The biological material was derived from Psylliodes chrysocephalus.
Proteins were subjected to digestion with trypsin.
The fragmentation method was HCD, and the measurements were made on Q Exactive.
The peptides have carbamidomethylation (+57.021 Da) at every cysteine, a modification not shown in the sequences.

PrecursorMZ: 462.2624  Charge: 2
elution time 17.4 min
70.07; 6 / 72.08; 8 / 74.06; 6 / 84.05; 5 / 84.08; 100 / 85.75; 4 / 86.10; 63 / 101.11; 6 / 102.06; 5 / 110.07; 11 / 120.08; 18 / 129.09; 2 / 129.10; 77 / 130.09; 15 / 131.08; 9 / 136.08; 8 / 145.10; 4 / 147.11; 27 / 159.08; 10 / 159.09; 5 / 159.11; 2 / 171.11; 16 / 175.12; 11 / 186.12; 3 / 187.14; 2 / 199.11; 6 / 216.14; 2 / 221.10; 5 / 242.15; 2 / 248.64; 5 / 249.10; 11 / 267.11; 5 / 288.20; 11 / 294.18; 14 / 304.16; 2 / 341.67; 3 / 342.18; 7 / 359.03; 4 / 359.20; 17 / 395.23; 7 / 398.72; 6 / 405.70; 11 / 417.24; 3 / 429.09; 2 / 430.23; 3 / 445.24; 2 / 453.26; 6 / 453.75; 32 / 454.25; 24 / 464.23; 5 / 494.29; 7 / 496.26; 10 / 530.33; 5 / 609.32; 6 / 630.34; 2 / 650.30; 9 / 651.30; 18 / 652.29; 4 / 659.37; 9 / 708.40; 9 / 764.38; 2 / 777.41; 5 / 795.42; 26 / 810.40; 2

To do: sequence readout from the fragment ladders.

The precursor ion at m/z 462.2624 carries charge 2+, so its neutral mass is 922.510 Da.

The y series is read from the C-terminus and starts from water plus a proton (19.018):
y1 147.11: +128.09 = K
y2 294.18: +147.07 = F
y3 395.23: +101.05 = T
y4 494.29: +99.06 = V
y5 609.32: +115.03 = D
y6 708.40: +99.08 = V
y7 795.42: +87.02 = S
What is left from the last y ion to MH+: 128.10 = K

b ions read from the N-terminal end; the starting point is a proton (1.007):
b2 216.14: +215.13 = a mass that would fit K + S
b4 430.23: +214.09 = a mass that would fit D + V
b6 630.34: +200.11 = a mass that would fit L/I + S, or T + V
b7 777.41: +147.07 = F
MH+ minus water minus the last b ion: 128.10 = K

KSVDVTFK matches; calculated mass 922.512 Da.

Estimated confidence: firm
Peak labels: 72.08 (V immonium); 74.06 (T immonium); 84.08 (K-NH3 immonium); 101.11 (a1+); 120.08 (F immonium); 129.10 (y1-H2O+); 130.09 (y1-NH3+); 147.11 (y1+); 199.11 (b2-NH3+); 216.14 (b2+); 294.18 (y2+); 395.23 (y3+); 430.23 (b4+); 453.26 (precursor-H2O++); 453.75 (precursor-NH3++); 494.29 (y4+); 609.32 (y5+); 630.34 (b6+); 708.40 (y6+); 777.41 (b7+); 795.42 (y7+)